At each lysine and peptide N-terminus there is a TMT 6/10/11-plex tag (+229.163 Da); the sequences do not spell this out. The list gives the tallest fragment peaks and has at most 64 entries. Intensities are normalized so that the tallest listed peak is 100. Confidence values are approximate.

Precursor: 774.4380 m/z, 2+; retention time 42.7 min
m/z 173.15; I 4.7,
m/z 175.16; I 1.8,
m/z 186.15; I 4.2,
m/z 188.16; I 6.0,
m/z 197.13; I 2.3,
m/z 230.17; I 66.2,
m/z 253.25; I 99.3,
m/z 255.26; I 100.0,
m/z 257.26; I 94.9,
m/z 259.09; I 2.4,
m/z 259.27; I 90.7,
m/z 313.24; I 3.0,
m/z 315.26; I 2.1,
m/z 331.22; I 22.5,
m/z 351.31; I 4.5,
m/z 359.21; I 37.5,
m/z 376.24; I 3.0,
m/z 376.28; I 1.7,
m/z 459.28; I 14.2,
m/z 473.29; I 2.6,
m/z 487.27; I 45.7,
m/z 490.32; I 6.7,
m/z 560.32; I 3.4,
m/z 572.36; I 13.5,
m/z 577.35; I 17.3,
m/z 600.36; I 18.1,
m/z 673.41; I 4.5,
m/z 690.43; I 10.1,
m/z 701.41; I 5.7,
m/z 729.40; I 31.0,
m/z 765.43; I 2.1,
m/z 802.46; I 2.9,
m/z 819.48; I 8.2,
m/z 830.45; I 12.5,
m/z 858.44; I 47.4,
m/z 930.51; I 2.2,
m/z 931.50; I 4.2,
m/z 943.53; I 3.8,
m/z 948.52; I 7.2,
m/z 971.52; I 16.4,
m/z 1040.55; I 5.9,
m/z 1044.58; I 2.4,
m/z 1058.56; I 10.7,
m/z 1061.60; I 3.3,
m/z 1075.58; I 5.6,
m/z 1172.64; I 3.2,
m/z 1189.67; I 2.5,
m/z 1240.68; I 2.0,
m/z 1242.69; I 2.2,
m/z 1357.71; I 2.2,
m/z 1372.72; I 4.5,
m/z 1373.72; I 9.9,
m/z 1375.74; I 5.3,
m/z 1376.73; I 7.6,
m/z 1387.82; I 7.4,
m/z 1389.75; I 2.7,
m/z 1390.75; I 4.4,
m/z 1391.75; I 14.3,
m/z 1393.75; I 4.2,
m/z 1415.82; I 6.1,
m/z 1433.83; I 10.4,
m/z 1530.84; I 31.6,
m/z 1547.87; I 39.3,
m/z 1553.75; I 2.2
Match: EQIEELSKN (firm)
Mods: only the fixed ones
Monoisotopic mass: 1546.8608 Da
Share of listed intensity explained: 48%
Bonds covered: 8 of 8
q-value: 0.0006
Precursor neutral mass: 1546.861 Da
Residues whose order the peaks leave open: none
Peak labels: cleaved tag = 230.17 | a_1 = 331.22 | b_1 = 359.21 | a_2 = 459.28 | y_2-NH3 = 473.29 | b_2 = 487.27 | y_2 = 490.32 | y_3-NH3 = 560.32 | a_3 = 572.36 | y_3 = 577.35 | b_3 = 600.36 | y_4-NH3 = 673.41 | y_4 = 690.43 | a_4 = 701.41 | b_4 = 729.40 | precursor-H2O++ = 765.43 | y_5-NH3 = 802.46 | y_5 = 819.48 | a_5 = 830.45 | b_5 = 858.44 | y_6-H2O = 930.51 | y_6-NH3 = 931.50 | a_6 = 943.53 | y_6 = 948.52 | b_6 = 971.52 | b_7-H2O = 1040.55 | y_7-NH3 = 1044.58 | b_7 = 1058.56 | y_7 = 1061.60 | y_8-NH3 = 1172.64 | y_8 = 1189.67 | a_8 = 1387.82 | b_8 = 1415.82 | precursor = 1547.87

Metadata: This sample is of Lathyrus oleraceus subsp. oleraceus origin. Experimental condition: material: seed protein isolate. The digesting enzyme was trypsin. Measurements were performed with Q Exactive as the instrument.